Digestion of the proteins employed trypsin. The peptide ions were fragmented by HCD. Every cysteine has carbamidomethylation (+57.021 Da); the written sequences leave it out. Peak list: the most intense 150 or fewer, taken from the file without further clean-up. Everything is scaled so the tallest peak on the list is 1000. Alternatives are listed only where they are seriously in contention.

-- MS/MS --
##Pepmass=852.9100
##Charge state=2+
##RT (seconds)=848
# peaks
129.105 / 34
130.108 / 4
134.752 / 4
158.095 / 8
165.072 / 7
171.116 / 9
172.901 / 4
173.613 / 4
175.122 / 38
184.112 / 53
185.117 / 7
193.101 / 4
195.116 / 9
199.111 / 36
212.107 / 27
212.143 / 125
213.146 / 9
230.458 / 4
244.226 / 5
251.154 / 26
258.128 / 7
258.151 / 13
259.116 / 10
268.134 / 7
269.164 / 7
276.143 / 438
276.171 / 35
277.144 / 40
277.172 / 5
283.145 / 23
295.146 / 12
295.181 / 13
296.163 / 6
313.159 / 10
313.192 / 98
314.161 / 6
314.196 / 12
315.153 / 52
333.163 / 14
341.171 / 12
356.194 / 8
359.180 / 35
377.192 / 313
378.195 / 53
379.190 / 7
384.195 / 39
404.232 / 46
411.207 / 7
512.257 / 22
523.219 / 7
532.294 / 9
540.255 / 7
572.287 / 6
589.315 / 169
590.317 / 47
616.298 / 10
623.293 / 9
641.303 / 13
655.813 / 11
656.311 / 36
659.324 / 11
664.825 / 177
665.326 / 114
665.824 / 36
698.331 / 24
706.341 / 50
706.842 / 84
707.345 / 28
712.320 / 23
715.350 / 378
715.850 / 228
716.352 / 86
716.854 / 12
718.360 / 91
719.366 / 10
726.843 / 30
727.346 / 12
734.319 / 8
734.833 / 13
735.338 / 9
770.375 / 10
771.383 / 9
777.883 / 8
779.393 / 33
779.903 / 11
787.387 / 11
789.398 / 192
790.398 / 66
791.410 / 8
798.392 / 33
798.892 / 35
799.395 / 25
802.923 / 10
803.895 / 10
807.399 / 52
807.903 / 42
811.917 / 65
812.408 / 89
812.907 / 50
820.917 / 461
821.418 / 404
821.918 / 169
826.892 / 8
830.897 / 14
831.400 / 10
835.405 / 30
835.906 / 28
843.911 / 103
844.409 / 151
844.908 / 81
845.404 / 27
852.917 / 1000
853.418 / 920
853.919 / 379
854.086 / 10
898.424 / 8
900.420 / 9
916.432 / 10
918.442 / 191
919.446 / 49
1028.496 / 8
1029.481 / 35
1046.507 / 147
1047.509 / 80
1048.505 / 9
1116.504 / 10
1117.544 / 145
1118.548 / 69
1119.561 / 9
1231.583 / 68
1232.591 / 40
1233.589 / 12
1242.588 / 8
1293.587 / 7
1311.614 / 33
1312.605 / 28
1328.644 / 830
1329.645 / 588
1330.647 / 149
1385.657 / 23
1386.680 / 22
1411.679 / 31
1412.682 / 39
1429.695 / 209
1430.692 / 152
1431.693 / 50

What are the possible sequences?
1. M[+15.9949]KTPNAQEAEGQQTR: 99%

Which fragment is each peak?
158.095  y1-NH3
171.116  int TP-CO
175.122  y1
184.112  int PN-CO
185.117  int PN-CO isotope
199.111  int TP
212.107  int PN
212.143  b2-CH4SO
213.146  b2-CH4SO isotope
258.128  b2-H2O
259.116  b2-NH3
276.143  b2
276.171  y2
277.144  b2 isotope
277.172  y2 isotope
283.145  int PNA
313.192  b3-CH4SO
314.196  b3-CH4SO isotope
359.180  b3-H2O
377.192  b3
378.195  b3 isotope
384.195  int TPNA
404.232  y3
411.207  int PNAQ
532.294  y4
540.255  int PNAQE
572.287  y5-NH3
589.315  y5
590.317  y5 isotope
616.298  y11 2+
655.813  y12-H2O 2+
656.311  y12-NH3 2+
659.324  b6
664.825  y12 2+
665.326  y12 2+ isotope
665.824  y12 2+ 2nd isotope
706.341  y13-H2O 2+
706.842  y13-NH3 2+
707.345  y13-NH3 2+ isotope
715.350  y13 2+
715.850  y13 2+ isotope
716.352  y13 2+ 2nd isotope
716.854  y13 2+ 3rd isotope
718.360  y6
719.366  y6 isotope
779.393  y14 2+
787.387  b7
789.398  y7
790.398  y7 isotope
820.917  prec-CH4SO 2+
821.418  prec-CH4SO 2+ isotope
821.918  prec-CH4SO 2+ 2nd isotope
843.911  prec-H2O 2+
844.409  prec-NH3 2+
844.908  prec-NH3 2+ isotope
845.404  prec-NH3 2+ 2nd isotope
852.917  prec 2+
853.418  prec 2+ isotope
853.919  prec 2+ 2nd isotope
898.424  b8-H2O
916.432  b8
918.442  y8
919.446  y8 isotope
1028.496  y9-H2O
1029.481  y9-NH3
1046.507  y9
1047.509  y9 isotope
1048.505  y9 2nd isotope
1117.544  y10
1118.548  y10 isotope
1119.561  y10 2nd isotope
1231.583  y11
1232.591  y11 isotope
1233.589  y11 2nd isotope
1311.614  y12-NH3
1328.644  y12
1329.645  y12 isotope
1330.647  y12 2nd isotope
1411.679  y13-H2O
1412.682  y13-H2O isotope
1429.695  y13
1430.692  y13 isotope
1431.693  y13 2nd isotope

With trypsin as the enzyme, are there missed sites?
1 missed, following K2.

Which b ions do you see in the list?
b2, b3, b6, b7 and b8.

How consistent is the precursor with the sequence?
Expected m/z 852.9021; deviation +9.2 ppm.